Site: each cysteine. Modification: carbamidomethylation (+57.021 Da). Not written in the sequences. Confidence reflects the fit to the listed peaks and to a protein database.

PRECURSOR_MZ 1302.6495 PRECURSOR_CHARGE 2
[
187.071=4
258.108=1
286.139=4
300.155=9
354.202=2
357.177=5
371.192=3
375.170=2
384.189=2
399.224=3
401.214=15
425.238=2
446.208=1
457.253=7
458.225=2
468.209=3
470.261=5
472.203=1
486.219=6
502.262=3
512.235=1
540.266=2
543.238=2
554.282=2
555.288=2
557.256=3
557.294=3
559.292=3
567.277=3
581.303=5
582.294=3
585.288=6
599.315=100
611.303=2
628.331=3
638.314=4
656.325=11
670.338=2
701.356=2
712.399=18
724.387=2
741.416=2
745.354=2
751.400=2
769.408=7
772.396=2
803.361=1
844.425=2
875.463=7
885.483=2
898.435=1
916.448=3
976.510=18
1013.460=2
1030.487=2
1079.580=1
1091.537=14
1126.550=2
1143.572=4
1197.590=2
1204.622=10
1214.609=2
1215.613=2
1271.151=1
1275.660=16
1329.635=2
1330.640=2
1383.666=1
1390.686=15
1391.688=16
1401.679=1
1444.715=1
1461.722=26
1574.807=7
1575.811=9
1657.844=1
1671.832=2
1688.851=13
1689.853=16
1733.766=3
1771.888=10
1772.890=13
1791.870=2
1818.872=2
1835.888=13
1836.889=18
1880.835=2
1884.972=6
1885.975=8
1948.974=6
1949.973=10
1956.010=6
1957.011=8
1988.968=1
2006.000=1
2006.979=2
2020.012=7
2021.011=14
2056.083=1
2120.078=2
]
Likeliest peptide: GELGEVAIM(+15.99)NLADALDTYIPTPER - 0.99
Modified residues: oxidation on M9; Calculated mass: 2603.2789 Da; Precursor error: +2.1 ppm; Share of listed intensity explained: 89%; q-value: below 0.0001; Measured neutral mass: 2603.284 Da
Peak assignments: [(599.315, "y5"), (1461.722, "y13"), (1836.889, "y16 M+1"), (712.399, "y6"), (976.510, "y8"), (1689.853, "y15 M+1"), (1275.660, "y11"), (1391.688, "y12 M+1"), (1390.686, "y12"), (401.214, "y3"), (1091.537, "y9"), (2021.011, "y18 M+1"), (1835.888, "y16"), (1688.851, "y15"), (1772.890, "y16-CH4SO M+1"), (656.325, "b7"), (1949.973, "y17 M+1"), (1771.888, "y16-CH4SO"), (1204.622, "y10"), (1575.811, "y14 M+1"), (300.155, "b3"), (1957.011, "y18-CH4SO M+1"), (1885.975, "y17-CH4SO M+1"), (875.463, "y7"), (2020.012, "y18"), (1574.807, "y14"), (769.408, "b8"), (486.219, "b5"), (1956.010, "y18-CH4SO"), (585.288, "b6"), (1884.972, "y17-CH4SO"), (1948.974, "y17"), (357.177, "b4"), (581.303, "y5-H2O"), (1143.572, "b11"), (187.071, "b2"), (286.139, "GEV internal"), (638.314, "b7-H2O"), (399.224, "LGEV internal"), (628.331, "a7"), (468.209, "b5-H2O"), (557.294, "a6"), (502.262, "y4"), (916.448, "b9"), (567.277, "b6-H2O"), (371.192, "LADA internal"), (582.294, "y5-NH3"), (1126.550, "b11-NH3"), (1030.487, "b10"), (751.400, "b8-H2O"), (1215.613, "b12 M+1"), (458.225, "a5"), (1214.609, "b12"), (384.189, "y3-NH3"), (375.170, "IM(+15.99)N internal"), (1013.460, "b10-NH3"), (1671.832, "y15-NH3"), (1330.640, "b13 M+1"), (741.416, "a8"), (1197.590, "b12-NH3"), (1329.635, "b13"), (1818.872, "y16-NH3"), (446.208, "AIM(+15.99)N internal"), (898.435, "b9-H2O"), (1079.580, "b11-CH4SO"), (1988.968, "b19-NH3"), (258.108, "ADA internal")]

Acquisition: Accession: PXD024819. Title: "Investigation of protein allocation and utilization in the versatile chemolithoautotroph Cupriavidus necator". In terms of species, the sample is from Cupriavidus necator H16. Sample details: strain: H16 (DSM 428); genome: GCA_000009285.2; material: whole cells; setting: chemostat steady state; medium: minimal medium, ammonium limitation (fructose carbon source); dilution rate: 0.25 per hour. Proteolysis: trypsin. How were the spectra acquired? On Q Exactive HF, using HCD.